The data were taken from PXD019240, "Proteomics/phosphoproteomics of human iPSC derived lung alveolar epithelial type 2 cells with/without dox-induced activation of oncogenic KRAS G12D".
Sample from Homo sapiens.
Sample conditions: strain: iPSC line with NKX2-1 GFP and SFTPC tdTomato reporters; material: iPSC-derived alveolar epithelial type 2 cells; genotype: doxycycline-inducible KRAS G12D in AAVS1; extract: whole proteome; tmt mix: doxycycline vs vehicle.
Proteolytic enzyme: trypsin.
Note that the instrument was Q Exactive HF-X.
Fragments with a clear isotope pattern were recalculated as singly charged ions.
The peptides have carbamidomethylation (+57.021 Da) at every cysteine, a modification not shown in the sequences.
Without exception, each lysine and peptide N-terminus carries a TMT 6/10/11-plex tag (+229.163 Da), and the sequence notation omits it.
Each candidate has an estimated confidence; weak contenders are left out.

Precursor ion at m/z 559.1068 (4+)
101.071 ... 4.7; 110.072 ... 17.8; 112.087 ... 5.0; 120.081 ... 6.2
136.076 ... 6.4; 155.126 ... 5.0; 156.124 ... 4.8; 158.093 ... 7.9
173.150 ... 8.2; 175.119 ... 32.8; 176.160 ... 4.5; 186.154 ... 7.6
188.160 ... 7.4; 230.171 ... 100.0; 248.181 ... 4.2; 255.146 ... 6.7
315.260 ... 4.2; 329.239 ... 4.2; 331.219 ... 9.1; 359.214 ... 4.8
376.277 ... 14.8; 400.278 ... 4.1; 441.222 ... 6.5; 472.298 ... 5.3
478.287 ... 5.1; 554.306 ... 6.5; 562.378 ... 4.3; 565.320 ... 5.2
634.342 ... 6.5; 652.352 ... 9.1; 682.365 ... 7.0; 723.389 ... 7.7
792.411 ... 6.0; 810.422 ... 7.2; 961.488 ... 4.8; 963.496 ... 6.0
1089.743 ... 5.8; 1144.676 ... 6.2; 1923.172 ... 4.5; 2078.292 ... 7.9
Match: LGSKNADGKLSVK
Conf.: good
PTMs: only the fixed ones
Elemental formula: C88[13C]16H181N21[15N]4O27
Monoisotopic mass: 2232.3977 Da
Precursor mass error: +0.2 ppm
Cleavages seen: 4 of 12
From protein: Costars family protein ABRACL (ABRACL, Q9P1F3)
Position in protein: 17-29
Organism: Homo sapiens
Neutral mass: 2232.398 Da
Order taken from the database: L1-G2, S3-D7, G8-L10, S11-V12
Ions assigned:
101.071 ... 4.7 ?; 110.072 ... 17.8 ?; 112.087 ... 5.0 ?; 120.081 ... 6.2 ?
136.076 ... 6.4 ?; 155.126 ... 5.0 ?; 156.124 ... 4.8 ?; 158.093 ... 7.9 ?
173.150 ... 8.2 ?; 175.119 ... 32.8 ?; 176.160 ... 4.5 ?; 186.154 ... 7.6 ?
188.160 ... 7.4 ?; 230.171 ... 100.0 whole tag; 248.181 ... 4.2 ?; 255.146 ... 6.7 ?
315.260 ... 4.2 a1; 329.239 ... 4.2 ?; 331.219 ... 9.1 ?; 359.214 ... 4.8 ?
376.277 ... 14.8 y1; 400.278 ... 4.1 b2; 441.222 ... 6.5 ?; 472.298 ... 5.3 ?
478.287 ... 5.1 ?; 554.306 ... 6.5 ?; 562.378 ... 4.3 y3; 565.320 ... 5.2 ?
634.342 ... 6.5 ?; 652.352 ... 9.1 ?; 682.365 ... 7.0 ?; 723.389 ... 7.7 ?
792.411 ... 6.0 ?; 810.422 ... 7.2 ?; 961.488 ... 4.8 ?; 963.496 ... 6.0 ?
1089.743 ... 5.8 y6; 1144.676 ... 6.2 b7; 1923.172 ... 4.5 ?; 2078.292 ... 7.9 ?